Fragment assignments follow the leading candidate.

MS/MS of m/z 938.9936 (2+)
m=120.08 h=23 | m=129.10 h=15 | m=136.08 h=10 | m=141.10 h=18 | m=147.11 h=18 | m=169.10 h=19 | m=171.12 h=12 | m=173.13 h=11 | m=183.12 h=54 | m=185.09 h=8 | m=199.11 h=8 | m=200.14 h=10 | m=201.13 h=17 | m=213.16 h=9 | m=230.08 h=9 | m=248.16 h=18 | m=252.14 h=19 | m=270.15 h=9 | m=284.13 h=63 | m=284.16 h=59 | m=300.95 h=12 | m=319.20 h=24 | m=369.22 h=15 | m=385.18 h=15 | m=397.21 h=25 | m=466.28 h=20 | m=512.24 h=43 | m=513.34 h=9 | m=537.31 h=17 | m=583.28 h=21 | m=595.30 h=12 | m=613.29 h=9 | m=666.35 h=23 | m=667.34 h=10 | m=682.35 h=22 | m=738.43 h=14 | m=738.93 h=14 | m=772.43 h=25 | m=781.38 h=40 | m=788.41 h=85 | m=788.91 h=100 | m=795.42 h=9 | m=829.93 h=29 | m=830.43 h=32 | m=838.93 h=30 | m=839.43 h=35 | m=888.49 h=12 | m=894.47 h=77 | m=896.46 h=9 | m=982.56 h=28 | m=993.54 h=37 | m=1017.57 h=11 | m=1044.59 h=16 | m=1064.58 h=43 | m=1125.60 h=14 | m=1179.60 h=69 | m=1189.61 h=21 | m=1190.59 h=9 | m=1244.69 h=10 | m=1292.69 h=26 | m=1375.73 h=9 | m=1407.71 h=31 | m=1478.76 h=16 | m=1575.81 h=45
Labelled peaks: 147.11 is y1 +K; 248.16 is y2 +T; 319.20 is y3 +A; 537.31 is y5 +AF; 666.35 is y6 +E; 781.38 is y7 +D; 894.47 is y8 +L; 993.54 is y9 +V; 1064.58 is y10 +A; 1179.60 is y11 +D; 1292.69 is y12 +L; 1407.71 is y13 +D; 1478.76 is y14 +A; 1575.81 is y15 +P; 788.41 is y15++; 838.93 is y16++ +T; 201.13 is b2 +VT; 129.10 is y1-H2O; 829.93 is y16-H2O++; 183.12 is b2-H2O; 284.16 is b3-H2O; 173.13 is a2; 141.10 is int PA-CO; 169.10 is int PA; 171.12 is int AV; 199.11 is int TP; 213.16 is int VL; 252.14 is int TPA-H2O; 270.15 is int TPA; 284.13 is int PAD; 385.18 is int TPAD; 397.21 is int PADL; 512.24 is int PADLD; 583.28 is int PADLDA; 120.08 is imm F; 788.91 is y15++ isotope; 830.43 is y16-H2O++ isotope; 839.43 is y16++ isotope
Assignment: VTTPADLDAVLDEAFATK
Chance of being right: 0.99
Chemical formula: C83H133N19O30; Order not shown by the fragments: V1-T2, A14-F15

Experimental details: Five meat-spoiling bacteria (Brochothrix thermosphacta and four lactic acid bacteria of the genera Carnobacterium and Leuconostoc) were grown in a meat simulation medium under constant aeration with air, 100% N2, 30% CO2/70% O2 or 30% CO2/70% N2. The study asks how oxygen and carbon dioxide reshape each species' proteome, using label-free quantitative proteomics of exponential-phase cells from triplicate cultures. Experimental condition: material: bacterial cells; medium: meat simulation medium; time: exponential growth phase. Protease used: trypsin. The fragmentation method was HCD, and the measurements were made on Q Exactive HF-X.